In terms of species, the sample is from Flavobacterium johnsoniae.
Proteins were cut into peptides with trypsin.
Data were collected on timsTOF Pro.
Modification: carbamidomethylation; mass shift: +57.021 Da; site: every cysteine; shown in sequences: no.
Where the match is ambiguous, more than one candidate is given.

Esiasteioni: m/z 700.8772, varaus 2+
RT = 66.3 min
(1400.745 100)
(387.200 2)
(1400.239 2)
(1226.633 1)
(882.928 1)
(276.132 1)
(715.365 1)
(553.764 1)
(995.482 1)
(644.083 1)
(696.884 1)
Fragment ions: {"276.13": "b2", "387.20": "y3", "1226.63": "b10", "1400.75": "parent"}
Candidates, best first:
1. FQIPMQIRPDR, 0.75